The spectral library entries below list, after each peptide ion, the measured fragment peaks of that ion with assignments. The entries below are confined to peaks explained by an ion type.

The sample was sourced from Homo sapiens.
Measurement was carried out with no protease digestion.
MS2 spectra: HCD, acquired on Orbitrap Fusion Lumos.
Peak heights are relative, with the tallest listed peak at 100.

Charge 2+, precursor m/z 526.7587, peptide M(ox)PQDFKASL
120.081	21 = immonium F
132.102	51 = y1
181.097	19 = b2-CH4SO
219.134	62 = y2
418.266	20 = y4
453.240	49 = y8++
494.759	100 = parent-CH4SO++
517.753	37 = parent-H2O++
680.366	29 = y6
791.394	20 = y7-NH3
905.474	34 = y8
ID confidence: almost certain, 99%

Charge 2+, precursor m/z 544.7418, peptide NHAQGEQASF
110.071	18 = immonium H
120.081	42 = immonium F
159.076	12 = internal-AS
166.086	100 = y1
235.107	12 = y2-H2O
252.109	38 = b2
253.118	90 = y2
306.145	9 = y3-H2O
319.138	17 = b6++
323.146	15 = b3
324.154	10 = y3
383.167	23 = b7++
418.684	18 = b8++
451.205	34 = b4
508.228	15 = b5
637.269	55 = b6
748.302	14 = b7-NH3
765.327	95 = b7
808.372	17 = a8
819.342	14 = b8-NH3
836.364	92 = b8
905.389	29 = b9-H2O
923.397	27 = b9
ID confidence: almost certain, 99%

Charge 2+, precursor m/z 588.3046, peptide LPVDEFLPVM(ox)
120.081	37 = immonium F
166.053	100 = y1
183.149	28 = a2
211.144	95 = b2
265.122	17 = y2
310.212	95 = b3
362.175	45 = y3
441.196	24 = internal-PVDE
457.281	35 = internal-FLPV
701.350	34 = b6
786.438	17 = a7
814.434	28 = b7
ID confidence: almost certain, 99%